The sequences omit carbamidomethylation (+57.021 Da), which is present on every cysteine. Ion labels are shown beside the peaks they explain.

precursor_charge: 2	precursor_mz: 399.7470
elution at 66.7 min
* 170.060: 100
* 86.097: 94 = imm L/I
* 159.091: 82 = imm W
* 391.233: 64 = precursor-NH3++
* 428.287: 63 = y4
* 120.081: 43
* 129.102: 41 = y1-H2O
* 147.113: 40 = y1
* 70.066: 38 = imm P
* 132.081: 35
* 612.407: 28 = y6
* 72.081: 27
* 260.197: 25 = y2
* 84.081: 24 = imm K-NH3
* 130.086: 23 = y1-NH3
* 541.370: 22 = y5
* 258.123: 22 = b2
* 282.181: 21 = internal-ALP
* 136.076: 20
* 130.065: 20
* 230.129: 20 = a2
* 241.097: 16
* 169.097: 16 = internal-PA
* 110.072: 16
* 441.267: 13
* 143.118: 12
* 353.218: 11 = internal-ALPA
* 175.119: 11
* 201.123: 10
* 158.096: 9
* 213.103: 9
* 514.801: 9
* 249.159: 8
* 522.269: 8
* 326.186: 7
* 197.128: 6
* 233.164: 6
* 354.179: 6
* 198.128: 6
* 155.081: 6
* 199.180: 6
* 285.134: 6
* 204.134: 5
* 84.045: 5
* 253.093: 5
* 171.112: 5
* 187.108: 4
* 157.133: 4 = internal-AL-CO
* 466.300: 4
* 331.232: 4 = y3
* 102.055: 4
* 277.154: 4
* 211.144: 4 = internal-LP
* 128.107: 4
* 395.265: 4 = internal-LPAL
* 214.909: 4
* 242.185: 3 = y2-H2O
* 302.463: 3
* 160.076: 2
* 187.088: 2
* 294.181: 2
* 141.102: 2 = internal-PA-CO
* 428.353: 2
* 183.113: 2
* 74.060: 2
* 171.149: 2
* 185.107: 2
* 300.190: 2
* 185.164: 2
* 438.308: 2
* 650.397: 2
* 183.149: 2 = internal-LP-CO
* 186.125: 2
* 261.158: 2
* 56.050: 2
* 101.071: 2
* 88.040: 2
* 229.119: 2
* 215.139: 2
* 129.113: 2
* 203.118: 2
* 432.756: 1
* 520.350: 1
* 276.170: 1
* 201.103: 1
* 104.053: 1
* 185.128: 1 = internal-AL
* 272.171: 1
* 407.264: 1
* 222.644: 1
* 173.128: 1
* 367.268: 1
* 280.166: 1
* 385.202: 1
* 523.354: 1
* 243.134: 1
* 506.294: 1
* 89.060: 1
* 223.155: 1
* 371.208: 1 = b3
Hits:
  WALPALK (confident)
Elemental formula: C40H63N9O8; Theoretical neutral mass: 797.4800 Da; Bond coverage: 6 of 6; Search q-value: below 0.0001; Precursor neutral mass: 797.479 Da

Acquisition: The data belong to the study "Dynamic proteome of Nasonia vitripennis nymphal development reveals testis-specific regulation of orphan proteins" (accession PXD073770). This sample is of Nasonia vitripennis origin. Proteins were proteolysed with trypsin. Instrument | Q Exactive HF.